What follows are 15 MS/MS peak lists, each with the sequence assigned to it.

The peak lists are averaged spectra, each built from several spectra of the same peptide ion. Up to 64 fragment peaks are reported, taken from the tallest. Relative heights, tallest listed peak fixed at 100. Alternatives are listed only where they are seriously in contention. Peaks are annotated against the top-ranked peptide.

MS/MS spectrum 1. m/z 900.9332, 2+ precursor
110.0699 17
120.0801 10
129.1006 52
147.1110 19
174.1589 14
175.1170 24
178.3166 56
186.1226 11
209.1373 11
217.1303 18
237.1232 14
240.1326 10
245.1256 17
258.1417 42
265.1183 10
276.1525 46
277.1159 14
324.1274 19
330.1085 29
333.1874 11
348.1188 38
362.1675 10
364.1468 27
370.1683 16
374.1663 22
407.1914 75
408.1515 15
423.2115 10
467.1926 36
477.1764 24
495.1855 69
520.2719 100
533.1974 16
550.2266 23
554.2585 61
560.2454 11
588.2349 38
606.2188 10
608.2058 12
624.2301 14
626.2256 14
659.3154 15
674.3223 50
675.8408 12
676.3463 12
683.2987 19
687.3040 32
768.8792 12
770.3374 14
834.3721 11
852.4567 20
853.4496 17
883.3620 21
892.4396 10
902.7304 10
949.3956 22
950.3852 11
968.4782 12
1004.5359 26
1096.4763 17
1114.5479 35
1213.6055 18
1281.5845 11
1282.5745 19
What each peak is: 147.1110: y1 | 276.1525: y2 | 520.2719: y4 | 852.4567: y7 | 1114.5479: y9 | 1213.6055: y10 | 675.8408: y11^2+ | 768.8792: y13^2+ | 265.1183: b2 | 588.2349: b5 | 687.3040: b6 | 834.3721: b7 | 949.3956: b8 | 1096.4763: b9 | 1281.5845: b11 | 129.1006: y1-H2O | 258.1417: y2-H2O | 237.1232: a2 | 560.2454: a5 | 659.3154: a6 | 324.1274: int GEH | 333.1874: int FGK | 362.1675: int VFD | 374.1663: int PFE | 467.1926: int FDFG | 110.0699: H immonium | 120.0801: F immonium | 676.3463: y11^2+ M+1 | 853.4496: y7 M+1 | 950.3852: b8 M+1
Peptide matches:
  TYGEHVFDFGKPFEK, probability 0.99
Modifications: none
From protein: Lysine--tRNA ligase, heat inducible (lysU, P0A8N5)

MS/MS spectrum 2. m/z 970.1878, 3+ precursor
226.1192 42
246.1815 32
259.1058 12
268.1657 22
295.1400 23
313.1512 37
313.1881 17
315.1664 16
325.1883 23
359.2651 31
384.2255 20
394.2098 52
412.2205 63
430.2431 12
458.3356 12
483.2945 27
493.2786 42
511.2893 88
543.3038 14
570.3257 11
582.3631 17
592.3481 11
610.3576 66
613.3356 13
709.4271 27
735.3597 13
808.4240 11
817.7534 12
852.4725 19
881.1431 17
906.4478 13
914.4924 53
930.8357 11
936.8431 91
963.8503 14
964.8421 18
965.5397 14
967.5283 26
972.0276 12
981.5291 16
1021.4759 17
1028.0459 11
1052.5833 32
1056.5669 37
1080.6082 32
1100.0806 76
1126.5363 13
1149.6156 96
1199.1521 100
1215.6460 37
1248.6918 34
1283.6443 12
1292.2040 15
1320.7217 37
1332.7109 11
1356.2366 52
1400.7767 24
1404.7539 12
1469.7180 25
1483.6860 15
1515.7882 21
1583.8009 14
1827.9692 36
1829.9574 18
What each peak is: 246.1815: y2 | 359.2651: y3 | 458.3356: y4 | 852.4725: y7 | 965.5397: y8 | 1052.5833: y9 | 1215.6460: y10 | 1400.7767: y12 | 1515.7882: y13 | 1827.9692: y16 | 914.4924: y16^2+ | 881.1431: y25^3+ | 268.1657: b3 | 325.1883: b4 | 412.2205: b5 | 511.2893: b6 | 610.3576: b7 | 709.4271: b8 | 394.2098: b5-H2O | 493.2786: b6-H2O | 592.3481: b7-H2O | 384.2255: a5 | 483.2945: a6 | 582.3631: a7 | 226.1192: int PAG | 313.1512: int PAGS | 313.1881: int PSK | 315.1664: int AGSV | 613.3356: int PSKDGK
Peptide matches:
  VPAGSVVVSGN(deam)LPSKDGKYSLYC(cam)AVIVK, probability 0.99
Modifications: deamidation on N11 and carbamidomethylation on C23
From protein: 2,3,4,5-tetrahydropyridine-2,6-dicarboxylate N-succinyltransferase (dapD, P0A9D8)

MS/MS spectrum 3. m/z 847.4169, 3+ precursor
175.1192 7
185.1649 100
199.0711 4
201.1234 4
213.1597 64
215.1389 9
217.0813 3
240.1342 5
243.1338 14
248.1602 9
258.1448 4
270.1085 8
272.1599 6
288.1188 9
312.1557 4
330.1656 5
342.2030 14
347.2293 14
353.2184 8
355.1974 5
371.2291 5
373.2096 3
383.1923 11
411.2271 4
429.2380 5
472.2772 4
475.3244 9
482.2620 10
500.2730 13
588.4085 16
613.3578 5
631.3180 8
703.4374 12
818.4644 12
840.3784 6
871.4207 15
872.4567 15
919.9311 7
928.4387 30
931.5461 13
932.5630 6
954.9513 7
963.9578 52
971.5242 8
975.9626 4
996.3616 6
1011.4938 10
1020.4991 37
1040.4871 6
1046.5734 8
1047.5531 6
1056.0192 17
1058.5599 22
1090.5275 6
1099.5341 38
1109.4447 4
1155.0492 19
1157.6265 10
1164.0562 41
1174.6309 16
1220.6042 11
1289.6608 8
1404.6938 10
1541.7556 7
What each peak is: 248.1602: y2 | 347.2293: y3 | 475.3244: y4 | 588.4085: y5 | 703.4374: y6 | 818.4644: y7 | 931.5461: y8 | 1046.5734: y9 | 1174.6309: y11 | 1289.6608: y12 | 1404.6938: y13 | 1541.7556: y14 | 871.4207: y16^2+ | 213.1597: b2 | 342.2030: b3 | 429.2380: b4 | 500.2730: b5 | 613.3578: b6 | 919.9311: y17-H2O^2+ | 411.2271: b4-H2O | 482.2620: b5-H2O | 185.1649: a2 | 472.2772: a5 | 199.0711: int ES-H2O | 201.1234: int VT | 215.1389: int LE-CO | 217.0813: int ES | 243.1338: int LE | 270.1085: int ESA-H2O | 272.1599: int SAI | 288.1188: int ESA | 312.1557: int LES-H2O | 330.1656: int LES | 932.5630: y8 M+1
Peptide matches:
  VLESAIAN(deam)AEHN(deam)DGADIDDLKVTK, probability 0.99
Modifications: deamidation on N8 and deamidation on N12
From protein: Large ribosomal subunit protein uL22 (rplV, P61175)

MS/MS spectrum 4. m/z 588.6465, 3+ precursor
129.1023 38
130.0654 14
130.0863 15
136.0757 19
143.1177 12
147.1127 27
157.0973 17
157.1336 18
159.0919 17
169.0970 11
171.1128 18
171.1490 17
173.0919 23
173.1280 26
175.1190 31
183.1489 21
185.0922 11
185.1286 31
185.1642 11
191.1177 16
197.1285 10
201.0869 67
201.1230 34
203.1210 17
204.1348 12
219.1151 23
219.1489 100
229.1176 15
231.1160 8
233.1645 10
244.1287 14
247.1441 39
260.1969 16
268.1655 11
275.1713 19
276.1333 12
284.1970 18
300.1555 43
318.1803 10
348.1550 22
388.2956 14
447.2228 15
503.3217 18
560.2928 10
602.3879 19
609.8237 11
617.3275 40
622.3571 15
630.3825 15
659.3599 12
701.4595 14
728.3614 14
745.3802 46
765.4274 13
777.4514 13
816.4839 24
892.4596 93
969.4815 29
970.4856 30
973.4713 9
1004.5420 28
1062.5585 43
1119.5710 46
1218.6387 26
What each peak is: 147.1127: y1 | 260.1969: y2 | 388.2956: y3 | 503.3217: y4 | 602.3879: y5 | 701.4595: y6 | 816.4839: y7 | 1004.5420: y9 | 1119.5710: y10 | 560.2928: y10^2+ | 1218.6387: y11 | 609.8237: y11^2+ | 659.3599: y12^2+ | 247.1441: b2 | 318.1803: b3 | 447.2228: b4 | 129.1023: y1-H2O | 130.0863: y1-NH3 | 219.1489: a2 | 300.1555: int AEV | 348.1550: int FAE
Peptide matches:
  VFAEVVDGMDVVDKIK, probability 0.99
Modifications: none
From protein: Peptidyl-prolyl cis-trans isomerase B (ppiB, P23869)

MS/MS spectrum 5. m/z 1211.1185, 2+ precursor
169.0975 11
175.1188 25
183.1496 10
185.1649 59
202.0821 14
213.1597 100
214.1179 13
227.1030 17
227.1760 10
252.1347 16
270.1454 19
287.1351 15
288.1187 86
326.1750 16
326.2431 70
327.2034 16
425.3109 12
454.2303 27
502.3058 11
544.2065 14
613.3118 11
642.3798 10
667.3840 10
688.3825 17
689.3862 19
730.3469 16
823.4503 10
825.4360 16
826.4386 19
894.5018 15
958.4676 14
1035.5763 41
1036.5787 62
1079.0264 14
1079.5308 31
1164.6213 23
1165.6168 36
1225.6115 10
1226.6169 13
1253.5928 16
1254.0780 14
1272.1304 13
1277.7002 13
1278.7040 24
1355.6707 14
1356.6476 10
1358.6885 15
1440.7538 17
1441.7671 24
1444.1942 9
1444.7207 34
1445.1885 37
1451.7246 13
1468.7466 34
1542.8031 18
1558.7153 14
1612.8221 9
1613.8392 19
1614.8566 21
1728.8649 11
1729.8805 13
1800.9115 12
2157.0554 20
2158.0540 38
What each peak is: 288.1187: y3 | 213.1597: b2 | 327.2034: b3 | 1226.6169: b11 | 1355.6707: b12 | 1468.7466: b13 | 1451.7246: b13-NH3 | 185.1649: a2 | 1440.7538: a13 | 326.1750: int PID | 454.2303: int PIDQ | 1441.7671: a13 M+1
Peptide matches:
  VINDKGENGWLEIPIDQLVPGD, probability 0.90
Modifications: none
From protein: Magnesium-transporting ATPase, P-type 1 (mgtA, P0ABB8)

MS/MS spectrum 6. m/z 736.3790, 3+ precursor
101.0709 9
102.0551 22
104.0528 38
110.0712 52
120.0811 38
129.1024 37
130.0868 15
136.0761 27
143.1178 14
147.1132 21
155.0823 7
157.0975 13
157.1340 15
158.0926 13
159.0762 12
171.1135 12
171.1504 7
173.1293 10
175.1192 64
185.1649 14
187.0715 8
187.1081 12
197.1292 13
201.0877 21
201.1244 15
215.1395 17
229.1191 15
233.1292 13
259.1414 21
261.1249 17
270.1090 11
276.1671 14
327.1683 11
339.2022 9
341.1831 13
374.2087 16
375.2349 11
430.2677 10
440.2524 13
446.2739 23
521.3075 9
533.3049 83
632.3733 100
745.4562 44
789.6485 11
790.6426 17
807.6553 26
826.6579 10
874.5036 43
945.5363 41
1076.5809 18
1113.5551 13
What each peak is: 175.1192: y1 | 276.1671: y2 | 375.2349: y3 | 446.2739: y4 | 533.3049: y5 | 632.3733: y6 | 745.4562: y7 | 874.5036: y8 | 945.5363: y9 | 1076.5809: y10 | 157.0975: b2 | 158.0926: y1-NH3 | 259.1414: y2-NH3 | 327.1683: b4-H2O | 440.2524: b5-H2O | 1113.5551: b12-H2O | 129.1024: a2 | 143.1178: int AV-CO | 159.0762: int SA | 171.1135: int AV | 173.1293: int VT-CO | 187.0715: int GE | 187.1081: int VS | 197.1292: int TL-H2O | 201.0877: int AE | 201.1244: int VT | 215.1395: int TL | 229.1191: int VE | 102.0551: E immonium | 104.0528: M immonium
Peptide matches:
  VGSTLVESAGETMAEIVSAVTR, probability 0.99
Modifications: none
From protein: Methyl-accepting chemotaxis protein I (tsr, P02942)

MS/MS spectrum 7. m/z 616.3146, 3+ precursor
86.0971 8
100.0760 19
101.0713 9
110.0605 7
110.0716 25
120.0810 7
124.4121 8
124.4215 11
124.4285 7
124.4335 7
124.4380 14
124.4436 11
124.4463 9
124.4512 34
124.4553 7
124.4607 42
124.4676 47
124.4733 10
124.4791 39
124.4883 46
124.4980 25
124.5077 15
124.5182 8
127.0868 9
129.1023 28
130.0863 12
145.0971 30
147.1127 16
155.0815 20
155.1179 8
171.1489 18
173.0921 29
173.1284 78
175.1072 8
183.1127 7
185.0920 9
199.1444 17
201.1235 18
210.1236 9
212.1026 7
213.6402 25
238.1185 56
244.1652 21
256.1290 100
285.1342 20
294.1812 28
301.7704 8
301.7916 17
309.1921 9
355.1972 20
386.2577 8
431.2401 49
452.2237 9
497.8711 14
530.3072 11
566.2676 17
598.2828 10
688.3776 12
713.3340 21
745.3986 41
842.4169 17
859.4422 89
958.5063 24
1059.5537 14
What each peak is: 147.1127: y1 | 294.1812: y2 | 431.2401: y3 | 530.3072: y4 | 688.3776: y6 | 745.3986: y7 | 859.4422: y8 | 958.5063: y9 | 1059.5537: y10 | 129.1023: y1-H2O | 130.0863: y1-NH3 | 842.4169: y8-NH3 | 598.2828: b7-H2O | 244.1652: a3 | 110.0716: H immonium | 120.0810: F immonium
Peptide matches:
  VATN(deam)ASAATTVNGGTVHFK, probability 0.98
Modifications: deamidation on N4

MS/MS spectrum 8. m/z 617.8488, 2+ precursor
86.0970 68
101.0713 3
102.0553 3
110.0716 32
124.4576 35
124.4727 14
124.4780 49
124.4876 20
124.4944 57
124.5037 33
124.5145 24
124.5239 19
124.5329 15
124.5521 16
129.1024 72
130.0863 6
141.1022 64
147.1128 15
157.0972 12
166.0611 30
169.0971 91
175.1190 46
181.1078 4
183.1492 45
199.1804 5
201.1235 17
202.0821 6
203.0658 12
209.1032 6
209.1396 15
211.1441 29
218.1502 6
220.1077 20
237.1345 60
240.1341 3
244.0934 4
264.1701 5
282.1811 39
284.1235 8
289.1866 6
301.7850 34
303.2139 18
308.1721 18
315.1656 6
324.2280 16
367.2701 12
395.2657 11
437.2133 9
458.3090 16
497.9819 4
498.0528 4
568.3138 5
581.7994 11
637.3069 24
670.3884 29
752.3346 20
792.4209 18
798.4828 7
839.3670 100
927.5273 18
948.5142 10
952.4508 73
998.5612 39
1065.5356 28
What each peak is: 175.1190: y1 | 458.3090: y4 | 670.3884: y6 | 798.4828: y7 | 927.5273: y8 | 998.5612: y9 | 568.3138: y10^2+ | 237.1345: b2 | 308.1721: b3 | 437.2133: b4 | 209.1396: a2 | 284.1235: int PDA | 86.0970: L/I immonium | 102.0553: E immonium | 110.0716: H immonium
Peptide matches:
  VHAEKPDAVLR, probability 0.99
Modifications: none
From protein: Esterase YbfF (ybfF, P75736)

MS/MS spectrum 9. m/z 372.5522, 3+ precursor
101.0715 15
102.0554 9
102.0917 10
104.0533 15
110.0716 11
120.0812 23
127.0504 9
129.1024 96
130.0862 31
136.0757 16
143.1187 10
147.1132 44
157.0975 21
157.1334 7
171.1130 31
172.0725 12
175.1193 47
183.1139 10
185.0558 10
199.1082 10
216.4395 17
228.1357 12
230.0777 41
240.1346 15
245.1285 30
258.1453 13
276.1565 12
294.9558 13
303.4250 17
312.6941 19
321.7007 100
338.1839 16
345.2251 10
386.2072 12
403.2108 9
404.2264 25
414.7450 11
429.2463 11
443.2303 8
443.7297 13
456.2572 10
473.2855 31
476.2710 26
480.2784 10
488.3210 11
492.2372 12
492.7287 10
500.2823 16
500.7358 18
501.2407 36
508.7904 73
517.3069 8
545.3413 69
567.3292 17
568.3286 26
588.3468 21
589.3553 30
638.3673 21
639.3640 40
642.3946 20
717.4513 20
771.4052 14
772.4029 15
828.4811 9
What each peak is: 147.1132: y1 | 276.1565: y2 | 476.2710: y4 | 589.3553: y5 | 717.4513: y6 | 480.2784: y8^2+ | 508.7904: y9^2+ | 157.0975: b2 | 130.0862: y1-NH3 | 258.1453: y2-H2O | 828.4811: y7-NH3 | 414.7450: y7-NH3^2+ | 500.2823: y9-NH3^2+ | 129.1024: a2 | 101.0715: Q immonium | 102.0554: E immonium
Peptide matches:
  VGNQKLSLEK, probability 0.99
Modifications: none
From protein: Protein YdgA (ydgA, P77804)

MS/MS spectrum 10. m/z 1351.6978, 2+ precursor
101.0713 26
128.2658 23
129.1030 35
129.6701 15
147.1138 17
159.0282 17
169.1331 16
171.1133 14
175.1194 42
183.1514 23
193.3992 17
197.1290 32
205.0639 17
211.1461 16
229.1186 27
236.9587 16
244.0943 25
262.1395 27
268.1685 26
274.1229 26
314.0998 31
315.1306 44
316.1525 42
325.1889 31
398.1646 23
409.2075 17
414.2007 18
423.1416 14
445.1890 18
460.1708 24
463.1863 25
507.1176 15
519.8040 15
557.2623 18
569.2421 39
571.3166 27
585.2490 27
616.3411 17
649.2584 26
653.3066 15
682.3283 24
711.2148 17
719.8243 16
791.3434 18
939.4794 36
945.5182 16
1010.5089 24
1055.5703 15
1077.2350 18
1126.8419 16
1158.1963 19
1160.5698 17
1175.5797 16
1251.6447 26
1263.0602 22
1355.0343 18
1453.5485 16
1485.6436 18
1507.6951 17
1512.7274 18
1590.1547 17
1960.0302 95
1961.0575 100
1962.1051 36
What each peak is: 175.1194: y1 | 616.3411: y5 | 945.5182: y8 | 1175.5797: y10 | 1960.0302: y18 | 171.1133: b2 | 414.2007: b4 | 939.4794: b9 | 1010.5089: b10 | 101.0713: Q immonium | 1961.0575: y18 M+1
Peptide matches:
  VAQDSEIPVAFGVLTTESIEQAIER, probability 0.90
Modifications: none
From protein: 6,7-dimethyl-8-ribityllumazine synthase (ribE, P61714)

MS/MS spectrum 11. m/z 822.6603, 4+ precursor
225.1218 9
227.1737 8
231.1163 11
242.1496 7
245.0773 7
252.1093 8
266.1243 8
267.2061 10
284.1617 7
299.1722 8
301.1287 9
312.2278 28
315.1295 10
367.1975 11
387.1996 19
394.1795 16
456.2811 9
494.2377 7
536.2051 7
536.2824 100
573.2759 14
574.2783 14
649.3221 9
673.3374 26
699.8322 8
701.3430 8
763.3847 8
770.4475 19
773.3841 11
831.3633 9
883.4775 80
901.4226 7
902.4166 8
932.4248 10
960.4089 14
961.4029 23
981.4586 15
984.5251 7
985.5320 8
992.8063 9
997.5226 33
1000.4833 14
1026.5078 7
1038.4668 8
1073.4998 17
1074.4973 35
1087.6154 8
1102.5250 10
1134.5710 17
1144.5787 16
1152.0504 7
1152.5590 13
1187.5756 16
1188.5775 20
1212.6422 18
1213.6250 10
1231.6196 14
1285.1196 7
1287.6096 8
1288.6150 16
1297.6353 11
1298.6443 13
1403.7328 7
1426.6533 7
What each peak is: 536.2824: y4 | 673.3374: y5 | 225.1218: y5^3+ | 883.4775: y7 | 1298.6443: y10 | 1038.4668: y17^2+ | 1152.5590: y19^2+ | 1285.1196: y22^2+ | 992.8063: y25^3+ | 312.2278: b3 | 984.5251: b9 | 1212.6422: b11 | 981.4586: y8-NH3 | 266.1243: int GHA | 394.1795: int VMY | 985.5320: b9 M+1
Peptide matches:
  VLVMYLGHAVELGTYDEVYHN(deam)PLHPYTR, probability 0.90
Modifications: deamidation on N21
From protein: Oligopeptide transport ATP-binding protein OppF (oppF, P77737)

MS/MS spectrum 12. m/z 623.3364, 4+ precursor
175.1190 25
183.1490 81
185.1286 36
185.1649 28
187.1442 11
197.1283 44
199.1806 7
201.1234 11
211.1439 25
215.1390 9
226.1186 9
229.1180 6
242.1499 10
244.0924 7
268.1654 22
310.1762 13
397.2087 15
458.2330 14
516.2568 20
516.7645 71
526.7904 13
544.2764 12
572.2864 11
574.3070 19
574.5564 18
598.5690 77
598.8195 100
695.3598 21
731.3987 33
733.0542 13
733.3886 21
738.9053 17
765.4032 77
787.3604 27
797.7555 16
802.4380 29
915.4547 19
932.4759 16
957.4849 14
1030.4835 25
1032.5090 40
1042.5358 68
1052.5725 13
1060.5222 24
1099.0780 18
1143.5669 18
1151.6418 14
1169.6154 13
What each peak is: 310.1762: y2 | 397.2087: y3 | 544.2764: y4 | 787.3604: y6 | 915.4547: y7 | 458.2330: y7^2+ | 1030.4835: y8 | 1143.5669: y9 | 572.2864: y9^2+ | 957.4849: y16^2+ | 1042.5358: y18^2+ | 695.3598: y18^3+ | 1099.0780: y19^2+ | 733.0542: y19^3+ | 765.4032: y20^3+ | 574.3070: y20^4+ | 797.7555: y21^3+ | 598.5690: y21^4+ | 197.1283: b2 | 268.1654: int PIG | 574.5564: y20^4+ M+1 | 598.8195: y21^4+ M+1 | 733.3886: y19^3+ M+1
Peptide matches:
  VPPIGITDRGELVLDKDQFSYK, probability 0.99
Modifications: none
From protein: Uncharacterized protein YtfJ (ytfJ, P39187)

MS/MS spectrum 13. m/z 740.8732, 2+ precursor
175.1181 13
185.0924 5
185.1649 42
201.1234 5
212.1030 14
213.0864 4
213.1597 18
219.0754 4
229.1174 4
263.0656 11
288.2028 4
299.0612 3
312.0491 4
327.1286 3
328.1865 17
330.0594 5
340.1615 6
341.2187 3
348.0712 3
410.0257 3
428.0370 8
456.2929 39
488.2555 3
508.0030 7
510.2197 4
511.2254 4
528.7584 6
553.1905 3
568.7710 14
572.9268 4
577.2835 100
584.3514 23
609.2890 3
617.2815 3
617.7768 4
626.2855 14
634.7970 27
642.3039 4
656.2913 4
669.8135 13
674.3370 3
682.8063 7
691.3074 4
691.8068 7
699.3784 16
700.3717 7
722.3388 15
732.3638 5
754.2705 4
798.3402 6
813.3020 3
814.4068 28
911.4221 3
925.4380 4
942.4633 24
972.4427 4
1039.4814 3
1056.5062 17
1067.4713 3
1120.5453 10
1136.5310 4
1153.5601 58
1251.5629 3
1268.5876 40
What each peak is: 175.1181: y1 | 288.2028: y2 | 456.2929: y4 | 584.3514: y5 | 699.3784: y6 | 814.4068: y7 | 942.4633: y8 | 1056.5062: y9 | 528.7584: y9^2+ | 1153.5601: y10 | 577.2835: y10^2+ | 1268.5876: y11 | 634.7970: y11^2+ | 213.1597: b2 | 328.1865: b3 | 925.4380: y8-NH3 | 1039.4814: y9-NH3 | 1136.5310: y10-NH3 | 568.7710: y10-NH3^2+ | 1251.5629: y11-NH3 | 626.2855: y11-NH3^2+ | 185.1649: a2 | 732.3638: precursor-NH3^2+ | 185.0924: int DP-CO | 201.1234: int ID-CO | 212.1030: int PN | 213.0864: int DP | 229.1174: int ID | 327.1286: int DPN | 340.1615: int PNQ | 700.3717: y6 M+1
Peptide matches:
  VIDPNQDDQPALR, probability 0.99
Modifications: none
From protein: Universal stress protein E (uspE, P0AAC0)

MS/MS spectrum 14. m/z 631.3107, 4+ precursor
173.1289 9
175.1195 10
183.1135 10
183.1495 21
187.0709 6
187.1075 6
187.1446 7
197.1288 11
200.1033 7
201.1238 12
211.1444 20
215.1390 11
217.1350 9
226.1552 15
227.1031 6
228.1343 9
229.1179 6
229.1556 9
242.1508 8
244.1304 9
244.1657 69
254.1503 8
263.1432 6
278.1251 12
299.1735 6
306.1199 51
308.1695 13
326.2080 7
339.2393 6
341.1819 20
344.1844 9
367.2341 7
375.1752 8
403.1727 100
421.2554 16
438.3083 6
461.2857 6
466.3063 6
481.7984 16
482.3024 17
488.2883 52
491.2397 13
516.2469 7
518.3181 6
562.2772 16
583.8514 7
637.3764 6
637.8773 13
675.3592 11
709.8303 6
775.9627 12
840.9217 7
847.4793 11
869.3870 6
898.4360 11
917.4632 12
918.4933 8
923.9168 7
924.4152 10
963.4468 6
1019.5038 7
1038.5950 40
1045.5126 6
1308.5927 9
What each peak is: 244.1657: y2 | 488.2883: y4 | 917.4632: y7 | 1045.5126: y8 | 840.9217: y13^2+ | 898.4360: y14^2+ | 1019.5038: y16^2+ | 299.1735: b3 | 226.1552: y2-H2O
Peptide matches:
  VAQGELEN(deam)GRHWVQWQDPFPK, probability 0.90
Modifications: deamidation on N8
From protein: Aminopeptidase N (pepN, P04825)

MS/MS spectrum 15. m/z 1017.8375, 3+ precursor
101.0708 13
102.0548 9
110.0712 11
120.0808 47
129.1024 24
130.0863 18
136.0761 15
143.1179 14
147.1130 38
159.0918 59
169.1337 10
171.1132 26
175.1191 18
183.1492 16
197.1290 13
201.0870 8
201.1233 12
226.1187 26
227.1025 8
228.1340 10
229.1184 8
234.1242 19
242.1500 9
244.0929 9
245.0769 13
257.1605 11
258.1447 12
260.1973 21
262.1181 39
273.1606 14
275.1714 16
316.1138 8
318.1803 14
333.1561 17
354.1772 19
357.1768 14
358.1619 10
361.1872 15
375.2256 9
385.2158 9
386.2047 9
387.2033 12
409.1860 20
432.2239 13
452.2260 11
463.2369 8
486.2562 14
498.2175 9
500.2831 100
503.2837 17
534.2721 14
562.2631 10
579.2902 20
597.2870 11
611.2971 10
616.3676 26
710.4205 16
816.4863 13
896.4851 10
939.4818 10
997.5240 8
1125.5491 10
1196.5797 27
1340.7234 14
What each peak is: 147.1130: y1 | 275.1714: y2 | 500.2831: y4 | 710.4205: y6 | 896.4851: y8 | 997.5240: y9 | 197.1290: b2 | 597.2870: b6 | 939.4818: b9 | 1125.5491: b11 | 1196.5797: b12 | 129.1024: y1-H2O | 130.0863: y1-NH3 | 257.1605: y2-H2O | 258.1447: y2-NH3 | 385.2158: y3-H2O | 386.2047: y3-NH3 | 169.1337: a2 | 316.1138: int DEA | 354.1772: int PQQ | 358.1619: int LDE | 498.2175: int PVDGE | 611.2971: int PVDGEI | 101.0708: Q immonium | 102.0548: E immonium | 159.0918: W immonium
Peptide matches:
  VPVDGEITQGEAWLDEAMLTGEPIPQQK, probability 0.90
Modifications: none
From protein: Copper-exporting P-type ATPase (copA, Q59385)

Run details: Biological source: Escherichia coli. Fragmentation was carried out by HCD.